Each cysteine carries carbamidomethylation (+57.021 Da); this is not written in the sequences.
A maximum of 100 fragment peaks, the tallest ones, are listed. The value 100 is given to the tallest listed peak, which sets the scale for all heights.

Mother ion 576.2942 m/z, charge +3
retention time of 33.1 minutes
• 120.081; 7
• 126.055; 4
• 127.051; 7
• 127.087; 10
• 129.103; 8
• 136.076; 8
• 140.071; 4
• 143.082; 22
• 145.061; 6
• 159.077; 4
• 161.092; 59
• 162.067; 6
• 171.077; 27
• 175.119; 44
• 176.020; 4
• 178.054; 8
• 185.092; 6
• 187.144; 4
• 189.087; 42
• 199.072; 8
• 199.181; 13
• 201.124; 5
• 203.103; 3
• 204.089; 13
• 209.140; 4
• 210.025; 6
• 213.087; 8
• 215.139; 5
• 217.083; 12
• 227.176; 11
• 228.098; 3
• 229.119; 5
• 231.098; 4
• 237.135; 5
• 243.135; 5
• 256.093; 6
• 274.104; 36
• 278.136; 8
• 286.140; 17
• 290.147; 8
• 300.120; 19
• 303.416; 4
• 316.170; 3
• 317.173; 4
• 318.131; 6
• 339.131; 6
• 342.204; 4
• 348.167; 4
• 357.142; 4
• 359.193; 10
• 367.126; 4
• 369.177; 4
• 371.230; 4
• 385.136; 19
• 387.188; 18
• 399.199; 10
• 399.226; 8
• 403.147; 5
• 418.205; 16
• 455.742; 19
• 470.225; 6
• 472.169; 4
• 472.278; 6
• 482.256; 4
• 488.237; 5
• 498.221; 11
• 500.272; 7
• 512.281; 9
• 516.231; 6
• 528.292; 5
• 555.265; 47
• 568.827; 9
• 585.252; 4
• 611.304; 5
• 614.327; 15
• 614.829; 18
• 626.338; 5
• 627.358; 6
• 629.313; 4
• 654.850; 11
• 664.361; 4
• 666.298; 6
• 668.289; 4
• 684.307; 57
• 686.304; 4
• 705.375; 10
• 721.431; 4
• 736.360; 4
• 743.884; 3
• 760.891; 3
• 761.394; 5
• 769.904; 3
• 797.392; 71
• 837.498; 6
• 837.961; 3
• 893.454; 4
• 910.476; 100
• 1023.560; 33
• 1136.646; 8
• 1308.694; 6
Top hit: TSETGDLILLEHQDR
Posterior probability: 0.99
Modified residues: none | Monoisotopic mass: 1725.8533 Da | Intensity explained: 71% | Protein match: RNA polymerase subunit sigma-24 (NITINOP_1532, A0A0S4KVU3) | Taxon: Candidatus Nitrospira | Order not shown by the fragments: T1-S2
Fragment assignments:
internal TG 159.08
a2+ 161.09
b2-H2O+ 171.08
y1+ 175.12
b2+ 189.09
internal SE-H2O 199.07
internal LI-CO 199.18
internal DL-CO 201.12
internal ET-CO 203.10
internal ET-H2O 213.09
internal LE-CO 215.14
internal SE 217.08
internal LI 227.18
internal DL 229.12
internal ET 231.10
internal LE 243.14
internal TGD-H2O 256.09
internal TGD 274.10
y4++ 278.14
internal GDL 286.14
y2+ 290.15
b3-H2O+ 300.12
b3+ 318.13
internal DLI 342.20
internal TGDL 387.19
y6++ 399.20
internal GDLI 399.23
internal ETGD 403.15
y3+ 418.21
y7++ 455.74
y8++ 512.28
y4+ 555.27
y9++ 568.83
y10++ 626.34
y11++ 654.85
y5-H2O+ 666.30
y5+ 684.31
b7-H2O+ 686.30
y12++ 705.38
y13-H2O++ 760.89
y13-H2O++ isotope 761.39
y13++ 769.90
y6+ 797.39
y7-NH3+ 893.45
y7+ 910.48
y8+ 1023.56
y9+ 1136.65
y11+ 1308.69

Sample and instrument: Species: Candidatus Nitrospira inopinata. The sample was digested using trypsin. Instrument used: Q Exactive HF. Fragmentation used: HCD.